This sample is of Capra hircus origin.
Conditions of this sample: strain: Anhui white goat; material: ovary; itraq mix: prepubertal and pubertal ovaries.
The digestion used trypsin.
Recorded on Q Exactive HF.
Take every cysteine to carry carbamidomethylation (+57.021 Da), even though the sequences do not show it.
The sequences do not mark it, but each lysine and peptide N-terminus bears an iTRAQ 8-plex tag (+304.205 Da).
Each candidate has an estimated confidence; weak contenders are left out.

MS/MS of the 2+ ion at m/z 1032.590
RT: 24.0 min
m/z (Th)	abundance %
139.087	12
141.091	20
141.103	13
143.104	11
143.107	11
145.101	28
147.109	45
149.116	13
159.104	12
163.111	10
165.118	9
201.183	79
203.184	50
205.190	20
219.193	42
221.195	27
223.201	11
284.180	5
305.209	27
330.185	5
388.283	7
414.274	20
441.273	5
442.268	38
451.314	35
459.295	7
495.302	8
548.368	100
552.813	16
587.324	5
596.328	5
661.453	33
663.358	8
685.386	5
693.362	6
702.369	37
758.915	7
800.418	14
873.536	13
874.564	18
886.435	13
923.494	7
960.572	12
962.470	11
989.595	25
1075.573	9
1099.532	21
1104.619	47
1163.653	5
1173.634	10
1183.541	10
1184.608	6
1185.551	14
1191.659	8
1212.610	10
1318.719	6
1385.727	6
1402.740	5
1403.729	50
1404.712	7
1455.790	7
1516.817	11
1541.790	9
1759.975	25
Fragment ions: cleaved tag (305.209), a1+ (414.274), b1+ (442.268), y1+ (451.314), y2+ (548.368), b5-H2O++ (587.324), b5++ (596.328), y3+ (661.453), int. KDD (663.358), b7-H2O++ (693.362), b7++ (702.369), b8++ (758.915), y5+ (873.536), b2+ (874.564), y6+ (960.572), b3+ (989.595), y7+ (1075.573), b4+ (1104.619), a5+ (1163.653), b5-H2O+ (1173.634), b5+ (1191.659), b7-H2O+ (1385.727), b7+ (1403.729), b8+ (1516.817)
Proposed peptide: HKDDSPDLPK
Estimated confidence: 0.99
Lower-ranked matches: none close
Modifications: only the fixed ones
Formula: C70[13C]21H150N23[15N]3O27
Calculated monoisotopic mass: 2063.1779 Da
Explained intensity: 46%
Cleavages seen: 8 of 9
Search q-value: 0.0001
Observed mass: 2063.165 Da